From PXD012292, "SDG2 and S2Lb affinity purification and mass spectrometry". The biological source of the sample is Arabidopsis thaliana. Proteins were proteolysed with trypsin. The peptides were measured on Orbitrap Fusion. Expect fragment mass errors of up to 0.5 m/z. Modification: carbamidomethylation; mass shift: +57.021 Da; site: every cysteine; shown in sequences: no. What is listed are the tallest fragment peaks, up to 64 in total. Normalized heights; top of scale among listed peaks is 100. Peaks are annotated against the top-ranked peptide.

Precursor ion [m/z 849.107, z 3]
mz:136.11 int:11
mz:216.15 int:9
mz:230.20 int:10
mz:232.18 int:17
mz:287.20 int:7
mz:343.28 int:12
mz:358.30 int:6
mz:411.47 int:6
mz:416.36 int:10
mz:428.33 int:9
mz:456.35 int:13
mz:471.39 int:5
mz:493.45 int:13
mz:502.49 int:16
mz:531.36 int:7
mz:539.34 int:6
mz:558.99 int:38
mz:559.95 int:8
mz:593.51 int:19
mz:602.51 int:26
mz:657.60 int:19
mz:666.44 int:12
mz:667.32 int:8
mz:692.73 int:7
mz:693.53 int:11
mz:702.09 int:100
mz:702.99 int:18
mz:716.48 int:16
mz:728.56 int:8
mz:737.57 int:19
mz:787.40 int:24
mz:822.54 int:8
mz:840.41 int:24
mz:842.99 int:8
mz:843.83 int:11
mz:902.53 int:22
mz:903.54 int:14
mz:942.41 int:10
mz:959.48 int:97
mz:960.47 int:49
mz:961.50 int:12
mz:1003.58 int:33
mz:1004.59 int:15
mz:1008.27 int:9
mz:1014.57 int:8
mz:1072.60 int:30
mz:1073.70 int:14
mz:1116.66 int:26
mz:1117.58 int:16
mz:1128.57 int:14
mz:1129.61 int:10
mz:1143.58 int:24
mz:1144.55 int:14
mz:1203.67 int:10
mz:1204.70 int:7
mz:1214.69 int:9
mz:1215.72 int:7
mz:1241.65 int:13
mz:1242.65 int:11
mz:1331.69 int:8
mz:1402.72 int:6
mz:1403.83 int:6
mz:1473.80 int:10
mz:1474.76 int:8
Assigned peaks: no ion series assigned
Candidate sequences: no reliable match
Measured neutral mass: 2544.299 Da